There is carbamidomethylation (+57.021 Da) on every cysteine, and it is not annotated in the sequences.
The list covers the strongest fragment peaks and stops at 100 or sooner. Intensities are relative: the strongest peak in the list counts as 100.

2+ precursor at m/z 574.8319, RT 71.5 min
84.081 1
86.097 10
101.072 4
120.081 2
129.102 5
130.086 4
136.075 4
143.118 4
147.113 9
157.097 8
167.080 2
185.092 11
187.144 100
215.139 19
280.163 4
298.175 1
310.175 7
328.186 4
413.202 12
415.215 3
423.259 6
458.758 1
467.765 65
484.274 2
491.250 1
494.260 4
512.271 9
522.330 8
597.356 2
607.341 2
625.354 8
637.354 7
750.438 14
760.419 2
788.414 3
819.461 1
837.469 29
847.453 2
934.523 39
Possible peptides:
#1 TLPSIDVLYK [almost certain, 99%]
Molecular formula: C54H89N11O16
Precursor error: +0.3 ppm
Bond coverage: 8 of 9
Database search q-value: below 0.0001
Taxon: Nasonia vitripennis
Precursor neutral mass: 1147.649 Da
What each peak is: imm. K-NH3 at 84.081 | imm. L/I at 86.097 | y1-H2O+ at 129.102 | y1-NH3+ at 130.086 | imm. Y at 136.075 | y1+ at 147.113 | internal PS-CO at 157.097 | internal PS-H2O at 167.080 | internal PS at 185.092 | a2+ at 187.144 | b2+ at 215.139 | internal LPS-H2O at 280.163 | internal LPS at 298.175 | y2+ at 310.175 | internal IDV at 328.186 | internal PSID at 413.202 | internal SIDV at 415.215 | y3+ at 423.259 | y8-H2O++ at 458.758 | y8++ at 467.765 | internal DVLY at 491.250 | internal PSIDV at 512.271 | y4+ at 522.330 | internal PSIDVL at 625.354 | y5+ at 637.354 | y6+ at 750.438 | y7-H2O+ at 819.461 | y7+ at 837.469 | y8+ at 934.523

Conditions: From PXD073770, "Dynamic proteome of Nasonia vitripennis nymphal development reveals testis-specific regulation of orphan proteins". In terms of species, the sample is from Nasonia vitripennis. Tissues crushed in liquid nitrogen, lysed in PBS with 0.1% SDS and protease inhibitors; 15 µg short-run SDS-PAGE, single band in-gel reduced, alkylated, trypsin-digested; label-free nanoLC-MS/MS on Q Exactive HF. Protein cleavage by trypsin. The data come from Q Exactive HF.